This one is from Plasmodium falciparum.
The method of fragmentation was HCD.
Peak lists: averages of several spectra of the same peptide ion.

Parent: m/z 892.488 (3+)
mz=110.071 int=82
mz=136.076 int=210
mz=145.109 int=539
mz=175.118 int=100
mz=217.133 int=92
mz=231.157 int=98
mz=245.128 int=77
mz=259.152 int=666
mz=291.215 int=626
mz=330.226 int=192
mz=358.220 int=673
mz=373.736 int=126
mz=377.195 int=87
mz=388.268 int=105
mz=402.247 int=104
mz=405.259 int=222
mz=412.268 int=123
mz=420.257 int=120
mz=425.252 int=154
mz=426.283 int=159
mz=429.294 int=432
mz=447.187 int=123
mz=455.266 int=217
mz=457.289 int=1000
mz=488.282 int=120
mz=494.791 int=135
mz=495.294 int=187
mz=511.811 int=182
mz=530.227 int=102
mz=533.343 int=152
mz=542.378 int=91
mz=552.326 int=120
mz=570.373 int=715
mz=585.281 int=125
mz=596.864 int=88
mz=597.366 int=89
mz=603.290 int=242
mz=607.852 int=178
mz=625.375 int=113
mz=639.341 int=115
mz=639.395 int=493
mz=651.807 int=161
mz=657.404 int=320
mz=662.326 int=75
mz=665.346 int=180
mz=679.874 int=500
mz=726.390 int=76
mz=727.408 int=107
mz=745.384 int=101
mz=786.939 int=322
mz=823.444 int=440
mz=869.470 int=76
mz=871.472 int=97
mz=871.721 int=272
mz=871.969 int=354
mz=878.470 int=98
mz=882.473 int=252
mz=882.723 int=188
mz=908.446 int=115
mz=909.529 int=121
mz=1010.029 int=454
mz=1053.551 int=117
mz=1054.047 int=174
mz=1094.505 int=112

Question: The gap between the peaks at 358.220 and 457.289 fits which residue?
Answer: Spacing 99.069 -> valine (V), residue mass 99.068.

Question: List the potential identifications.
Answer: (itraq4)-NVVLSPFSDTIPNLSREELEK(itraq4)
Confidence: very high

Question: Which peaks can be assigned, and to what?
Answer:
y1 +K(itraq4) 291.215
y2 +E 420.257
y3 +L 533.343
y10 2+ 679.874
y12 2+ +TI 786.939
y16 2+ 1010.029
y17 2+ +S 1053.551
b1 +(itraq4)-N 259.152
b2 +V 358.220
b3 +V 457.289
b4 +L 570.373
b5 +S 657.404
y2-H2O 402.247
y11-H2O 2+ 727.408
b5-H2O 639.395
a1 231.157
a2 330.226
a3 429.294
a4 542.378
internal PF-CO 217.133
internal PF 245.128
internal PFSD 447.187
tag ion 145.109
y17 2+ isotope 1054.047